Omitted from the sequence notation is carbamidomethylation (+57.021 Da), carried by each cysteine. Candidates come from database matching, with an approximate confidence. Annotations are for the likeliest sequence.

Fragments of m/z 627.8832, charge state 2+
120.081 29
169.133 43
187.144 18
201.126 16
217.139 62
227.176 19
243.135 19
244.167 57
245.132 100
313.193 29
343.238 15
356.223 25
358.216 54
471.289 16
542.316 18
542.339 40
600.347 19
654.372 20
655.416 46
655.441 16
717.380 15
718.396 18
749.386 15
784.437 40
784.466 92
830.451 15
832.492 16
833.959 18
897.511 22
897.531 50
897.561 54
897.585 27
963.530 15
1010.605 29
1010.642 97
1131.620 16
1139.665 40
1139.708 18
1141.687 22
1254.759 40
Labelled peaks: 244.167 y2 +PK; 343.238 y3 +V; 471.289 y4 +Q; 542.339 y5 +A; 655.416 y6 +I; 897.531 y8 +LE; 1010.642 y9 +L; 1141.687 y10 +M; 245.132 b2 +LM; 358.216 b3 +L; 600.347 b5 +LE; 784.466 b7 +IA; 217.139 a2; 1254.759 precursor; 227.176 LL internal; 243.135 LE internal
Best match: LMLLEIAQVPK 99%
Modified residues: none; Calculated mass: 1253.7417 Da; Bonds covered: 8 of 10; Source protein: UTP--glucose-1-phosphate uridylyltransferase (A0A0K0E7X0); Precursor neutral mass: 1253.752 Da; Order taken from the database: L4-E5, P10-K11

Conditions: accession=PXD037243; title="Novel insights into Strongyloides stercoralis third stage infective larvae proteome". Sampled organism(s): Strongyloides stercoralis. Digestion protease: trypsin. Instrument of acquisition: TripleTOF 5600.